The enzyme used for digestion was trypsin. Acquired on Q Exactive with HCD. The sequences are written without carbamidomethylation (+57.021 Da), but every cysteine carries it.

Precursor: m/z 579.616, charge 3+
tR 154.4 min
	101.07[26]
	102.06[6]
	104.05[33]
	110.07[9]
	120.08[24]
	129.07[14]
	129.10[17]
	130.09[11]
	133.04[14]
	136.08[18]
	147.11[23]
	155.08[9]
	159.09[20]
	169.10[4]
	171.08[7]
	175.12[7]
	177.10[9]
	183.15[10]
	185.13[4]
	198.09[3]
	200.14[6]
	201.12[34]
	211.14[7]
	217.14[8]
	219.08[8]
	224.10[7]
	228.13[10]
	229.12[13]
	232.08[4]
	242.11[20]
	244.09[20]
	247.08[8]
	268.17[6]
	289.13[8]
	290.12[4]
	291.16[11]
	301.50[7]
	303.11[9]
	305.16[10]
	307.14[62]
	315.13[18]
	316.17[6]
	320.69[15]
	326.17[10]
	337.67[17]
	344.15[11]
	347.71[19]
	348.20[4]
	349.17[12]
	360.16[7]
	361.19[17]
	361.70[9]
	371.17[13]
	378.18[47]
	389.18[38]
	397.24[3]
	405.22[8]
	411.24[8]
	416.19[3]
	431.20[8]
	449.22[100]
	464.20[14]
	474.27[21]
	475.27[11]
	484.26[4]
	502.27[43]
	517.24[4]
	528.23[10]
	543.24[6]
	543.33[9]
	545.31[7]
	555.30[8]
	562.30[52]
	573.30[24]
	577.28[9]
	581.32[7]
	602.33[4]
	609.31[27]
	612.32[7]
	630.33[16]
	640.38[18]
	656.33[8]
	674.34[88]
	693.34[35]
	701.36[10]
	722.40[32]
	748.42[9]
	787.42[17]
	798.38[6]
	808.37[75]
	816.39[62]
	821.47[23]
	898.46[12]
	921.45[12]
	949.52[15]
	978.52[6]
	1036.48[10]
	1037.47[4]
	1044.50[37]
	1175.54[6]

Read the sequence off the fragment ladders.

With a charge of 3+, the precursor at m/z 579.616 amounts to 1735.826 Da as a neutral molecule.

The y-ion series, read from the C-terminus, with a start of 19.018 (water plus a proton):
y1 147.11: +128.09 = K
y2 307.14: +160.03 = C(+57.02)
y3 378.18: +71.04 = A
y4 449.22: +71.04 = A
y5 562.30: +113.08 = L/I
y6 693.34: +131.04 = M
y7 808.37: +115.03 = D
y8 921.45: +113.08 = L/I
y9 1036.48: +115.03 = D
Delta (MH+ - last y): 700.35 = residues left unassigned

b series from the N-terminal end, starting value H+ (1.007):
b2 155.08: +154.07 = possibly G + P (order not shown)
b3 242.11: +87.03 = S
b4 389.18: +147.07 = F
b5 502.27: +113.09 = L/I
b6 573.30: +71.03 = A
b7 630.33: +57.03 = G
b8 701.36: +71.03 = A
b9 816.39: +115.03 = D
b11 1044.50: +228.11 = possibly D + L/I, or E + V, or M + P (order not shown)
b12 1175.54: +131.04 = M

Result: {154.07}SFLAGADLDMLAACK, incomplete where a mass is shown. Mass does not tell L from I, so L stands for either.

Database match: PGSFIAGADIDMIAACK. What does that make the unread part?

PG accounts for the 154.07 gap (calc. 154.074).
Its calculated mass is 1735.827 Da, and the precursor gives 1735.826.

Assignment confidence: secure
Annotation: 101.07 int(AG-28); 104.05 Imm-M; 120.08 Imm-F; 129.07 int(AG); 129.10 y1-18; 130.09 y1-17; 133.04 Imm-C(cam); 147.11 y1; 155.08 b2; 185.13 int(IA); 201.12 int(DI-28); 219.08 int(DM-28); 224.10 b3-18; 229.12 int(DI); 232.08 int(AC); 242.11 b3; 244.09 int(GAD); 247.08 int(DM); 289.13 y2-18; 290.12 y2-17; 303.11 int(AAC); 307.14 y2; 315.13 int(AGAD); 316.17 int(MIA); 344.15 int(DID); 360.16 int(IDM); 361.19 a4; 371.17 b4-18; 378.18 y3; 389.18 b4; 416.19 int(IAAC); 431.20 int(DMIA); 449.22 y4; 474.27 a5; 484.26 b5-18; 502.27 b5; 545.31 a6; 555.30 b6-18; 562.30 y5; 573.30 b6; 602.33 a7; 612.32 b7-18; 630.33 b7; 693.34 y6; 701.36 b8; 798.38 b9-18; 808.37 y7; 816.39 b9; 921.45 y8; 1036.48 y9; 1044.50 b11; 1175.54 b12